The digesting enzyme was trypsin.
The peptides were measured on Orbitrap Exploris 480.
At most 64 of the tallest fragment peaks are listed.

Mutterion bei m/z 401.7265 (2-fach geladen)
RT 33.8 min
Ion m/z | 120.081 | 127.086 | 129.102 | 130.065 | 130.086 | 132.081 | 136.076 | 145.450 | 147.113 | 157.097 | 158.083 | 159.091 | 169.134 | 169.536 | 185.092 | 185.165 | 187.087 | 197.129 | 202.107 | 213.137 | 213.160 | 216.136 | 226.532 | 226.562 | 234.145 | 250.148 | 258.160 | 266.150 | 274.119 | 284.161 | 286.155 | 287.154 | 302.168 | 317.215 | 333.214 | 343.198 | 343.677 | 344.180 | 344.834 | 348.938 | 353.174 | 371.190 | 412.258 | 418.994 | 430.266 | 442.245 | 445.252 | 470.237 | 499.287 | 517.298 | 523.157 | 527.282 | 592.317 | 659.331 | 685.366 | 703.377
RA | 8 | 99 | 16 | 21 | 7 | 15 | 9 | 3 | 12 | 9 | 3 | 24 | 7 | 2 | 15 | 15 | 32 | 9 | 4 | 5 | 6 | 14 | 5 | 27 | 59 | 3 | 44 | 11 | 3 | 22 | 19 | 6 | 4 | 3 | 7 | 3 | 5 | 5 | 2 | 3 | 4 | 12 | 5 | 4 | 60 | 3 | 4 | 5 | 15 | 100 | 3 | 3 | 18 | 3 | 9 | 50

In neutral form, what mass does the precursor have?
Applying (m/z − 1.00728) × 2 yields 801.438 Da.

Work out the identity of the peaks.
147.113 y1 +K
234.145 y2 +S
333.214 y3 +V
430.266 y4 +P
517.298 y5 +S
703.377 y6 +W
286.155 b2 +VW
470.237 b4 +SP
129.102 y1-18
130.086 y1-17
216.136 y2-18
412.258 y4-18
499.287 y5-18
250.148 y5-18^2
685.366 y6-18
343.677 y6-17^2
258.160 a2
442.245 a4
157.097 int. SP-28
169.134 int. PV-28
185.092 int. SP
197.129 int. PV
266.150 int. SPV-18
274.119 int. WS
284.161 int. SPV
371.190 int. SPVS
159.091 imm W

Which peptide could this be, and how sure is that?
VWSPVSK
How sure: confident, 99%
Lower-ranked matches: none

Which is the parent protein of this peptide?
pullulanase (pulA, Q9XDB5, Fervidobacterium pennivorans), residues 246 to 252; it is shared, with other genes numbering 2.

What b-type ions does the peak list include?
b2 and b4.